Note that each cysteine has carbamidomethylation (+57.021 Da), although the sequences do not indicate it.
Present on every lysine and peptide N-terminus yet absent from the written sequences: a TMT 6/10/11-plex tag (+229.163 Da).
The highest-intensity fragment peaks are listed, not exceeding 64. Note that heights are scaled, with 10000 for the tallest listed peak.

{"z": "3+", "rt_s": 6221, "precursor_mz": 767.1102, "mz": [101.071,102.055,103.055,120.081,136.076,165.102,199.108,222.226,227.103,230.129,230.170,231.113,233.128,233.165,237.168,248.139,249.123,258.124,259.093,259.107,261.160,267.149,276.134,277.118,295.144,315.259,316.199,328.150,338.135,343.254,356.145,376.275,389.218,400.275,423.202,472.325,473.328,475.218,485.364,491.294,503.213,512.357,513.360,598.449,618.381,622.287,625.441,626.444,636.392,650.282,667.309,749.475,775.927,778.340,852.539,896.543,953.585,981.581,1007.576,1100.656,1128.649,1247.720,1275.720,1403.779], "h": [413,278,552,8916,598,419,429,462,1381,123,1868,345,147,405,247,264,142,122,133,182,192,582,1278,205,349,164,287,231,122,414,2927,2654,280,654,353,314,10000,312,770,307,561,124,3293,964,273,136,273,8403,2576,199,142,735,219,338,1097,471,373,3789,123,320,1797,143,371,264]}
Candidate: LGLIPEEFFQFLYPK - very high
Precursor error: +0.8 ppm
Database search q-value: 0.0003
Residues the ladder does not order: P5-E6
Fragment annotation:
101.07 → Q immonium
102.06 → E immonium
120.08 → F immonium
136.08 → Y immonium
199.11 → int. PE-28
227.10 → int. PE
230.17 → cleaved tag
233.17 → int. FL-28
237.17 → y2^2+
248.14 → int. FQ-28
249.12 → int. EF-28
259.09 → int. EE
259.11 → int. EF-18
261.16 → int. FL
267.15 → int. FF-28
276.13 → int. FQ
277.12 → int. EF
295.14 → int. FF
315.26 → a1
338.14 → int. PEE-18
343.25 → b1
356.15 → int. PEE
376.28 → y1
389.22 → int. QFL
400.28 → b2
423.20 → int. FFQ
473.33 → y2
485.36 → a3
503.21 → int. PEEF
513.36 → b3
598.45 → a4
618.38 → y3-18
626.44 → b4
636.39 → y3
650.28 → int. PEEFF
749.48 → y4
778.34 → int. PEEFFQ
852.54 → b6
896.54 → y5
953.59 → a7
981.58 → b7
1007.58 → y6-17
1100.66 → a8
1128.65 → b8
1247.72 → a9
1275.72 → b9
1403.78 → b10

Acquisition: Organism of origin: Mus musculus. Recorded for this sample: strain: C57BL/6J; material: heart left ventricle. The protease here was trypsin. Instrument: Q Exactive; fragmentation: HCD.